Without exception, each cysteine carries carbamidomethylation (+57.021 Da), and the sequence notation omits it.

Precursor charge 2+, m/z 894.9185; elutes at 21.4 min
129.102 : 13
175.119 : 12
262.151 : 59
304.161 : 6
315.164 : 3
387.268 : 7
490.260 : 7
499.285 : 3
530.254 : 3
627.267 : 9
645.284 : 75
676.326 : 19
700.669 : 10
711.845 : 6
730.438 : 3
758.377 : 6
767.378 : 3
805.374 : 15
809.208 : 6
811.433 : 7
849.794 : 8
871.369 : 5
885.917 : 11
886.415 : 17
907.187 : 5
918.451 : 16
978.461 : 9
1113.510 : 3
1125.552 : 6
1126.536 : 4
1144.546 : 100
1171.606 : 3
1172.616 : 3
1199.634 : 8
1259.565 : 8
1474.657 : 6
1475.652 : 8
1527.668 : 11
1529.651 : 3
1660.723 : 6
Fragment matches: 175.119 = y1 +R, 262.151 = y2 +S, 490.260 = y4 +LD, 676.326 = y6 +GE, 805.374 = y7 +E, 918.451 = y8 +L, 1144.546 = y10 +PE, 1259.565 = y11 +D, 1474.657 = y14 +GGT, 1660.723 = y16 +GE, 315.164 = b3 +KGE, 530.254 = b6 +GGT, 645.284 = b7 +D, 871.369 = b9 +PE, 1113.510 = b11 +LE, 1527.668 = b15, 1126.536 = y10-H2O, 627.267 = b7-H2O, 885.917 = precursor-H2O++, 886.415 = precursor-H2O++ M+1, 1475.652 = y14 M+1
Assignment: KGEGGTDPELEGELDSR (confidence 99%)
Modifications: none
Formula: C72H117N21O32
Explained intensity: 77%
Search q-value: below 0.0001
Protein: Anaphase-promoting complex subunit 2 (ANAPC2, Q9UJX6)
Protein positions: 190-206
Taxon: Homo sapiens
Precursor neutral mass: 1787.822 Da
Order not fixed by the main ion series: G2-E3, G4-T6, P8-E9, G12-E13, L14-D15

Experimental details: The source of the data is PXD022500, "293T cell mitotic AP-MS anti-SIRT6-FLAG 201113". This sample is of Homo sapiens origin. Recorded for this sample: strain: HEK293T; material: cells; treatment: paclitaxel (mitotic arrest); time: mitosis; medium: DMEM with 10% fetal bovine serum; extract: anti-FLAG immunoprecipitation, in-gel digest. Proteins were subjected to digestion with trypsin. Fragmentation by HCD; spectra measured on Q Exactive HF.